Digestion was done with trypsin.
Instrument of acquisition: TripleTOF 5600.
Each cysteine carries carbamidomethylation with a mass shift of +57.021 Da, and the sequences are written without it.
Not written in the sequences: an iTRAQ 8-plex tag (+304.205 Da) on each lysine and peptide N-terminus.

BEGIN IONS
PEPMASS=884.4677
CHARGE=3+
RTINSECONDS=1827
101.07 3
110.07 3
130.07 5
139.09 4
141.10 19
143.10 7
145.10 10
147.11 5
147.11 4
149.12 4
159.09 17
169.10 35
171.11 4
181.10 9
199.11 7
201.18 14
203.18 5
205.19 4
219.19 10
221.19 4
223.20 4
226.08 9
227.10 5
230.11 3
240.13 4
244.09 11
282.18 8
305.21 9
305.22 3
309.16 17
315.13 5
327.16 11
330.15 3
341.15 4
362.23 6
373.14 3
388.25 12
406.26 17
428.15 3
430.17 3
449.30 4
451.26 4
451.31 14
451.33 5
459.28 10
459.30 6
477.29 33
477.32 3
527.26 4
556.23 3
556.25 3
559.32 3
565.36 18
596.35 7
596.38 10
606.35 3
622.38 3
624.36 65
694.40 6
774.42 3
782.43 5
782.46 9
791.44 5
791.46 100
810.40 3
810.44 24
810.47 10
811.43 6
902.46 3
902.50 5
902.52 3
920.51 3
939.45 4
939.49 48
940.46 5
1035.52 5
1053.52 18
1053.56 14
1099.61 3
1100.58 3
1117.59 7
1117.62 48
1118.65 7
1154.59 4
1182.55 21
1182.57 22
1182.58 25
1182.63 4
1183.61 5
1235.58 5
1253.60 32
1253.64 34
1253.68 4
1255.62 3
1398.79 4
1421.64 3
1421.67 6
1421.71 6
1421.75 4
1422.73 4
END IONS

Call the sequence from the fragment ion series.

The precursor appears at m/z 884.4677 with charge 3+; its neutral mass is 2650.381 Da.

The y ions, taken from the C-terminus, build up from water plus a proton (19.018):
y1 451.31: +432.29 = K(+304.21)
y2 565.36: +114.05 = N
y3 694.40: +129.04 = E
y4 791.46: +97.06 = P
y? 1117.62: +326.16 = an open gap
y? 1398.79: +281.17 = an open gap
Delta (MH+ - last y): 1252.60 = an open gap

b ladder as read from the N-terminus, with a proton (1.007) as the base:
b1 406.26: +405.25 = T with the terminal +304.21
b2 477.29: +71.03 = A
b3 624.36: +147.07 = F
b4 810.44: +186.08 = W
b5 939.49: +129.05 = E
b6 1053.52: +114.03 = N
b7 1182.57: +129.05 = E
b8 1253.60: +71.03 = A
b? 1421.71: +168.11 = an open gap

Across the two ladders, b 1421.71 to the complement of y 1117.62: 113.07 = L/I

Reading, N- to C-terminus: TAFWENEA<gap 168.11>L<gap 326.16>PENK (unresolved stretches are given as masses). I and L are not distinguished.

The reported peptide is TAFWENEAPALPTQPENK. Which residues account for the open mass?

The gap of 168.11 is PA, calculated 168.090.
The gap of 326.16 is PTQ, calculated 326.159.
Peptide mass: 2650.385 Da (calculated).

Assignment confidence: very high
Peak annotations: [(101.07, "immonium Q"), (141.10, "AP-CO internal"), (159.09, "immonium W"), (169.10, "AP internal"), (171.11, "PT-CO internal"), (181.10, "PT-H2O internal"), (199.11, "PT internal"), (226.08, "EN-H2O internal"), (227.10, "PE internal"), (230.11, "TQ internal"), (240.13, "APA internal"), (244.09, "EN internal"), (282.18, "PAL internal"), (305.21, "cleaved tag"), (309.16, "PTQ-H2O internal"), (315.13, "NEA internal"), (327.16, "PTQ internal"), (406.26, "b1"), (430.17, "WEN internal"), (449.30, "a2"), (451.26, "y5-H2O²⁺"), (451.31, "y1"), (459.28, "b2-H2O"), (477.29, "b2"), (565.36, "y2"), (596.38, "a3"), (606.35, "b3-H2O"), (624.36, "b3"), (694.40, "y3"), (774.42, "y4-NH3"), (791.46, "y4"), (810.44, "b4"), (902.50, "y5-NH3"), (939.49, "b5"), (1035.52, "b6-H2O"), (1053.52, "b6"), (1099.61, "y7-H2O"), (1100.58, "y7-NH3"), (1117.62, "y7"), (1182.57, "b7"), (1235.58, "b8-H2O"), (1253.60, "b8"), (1398.79, "y10"), (1421.71, "b10")]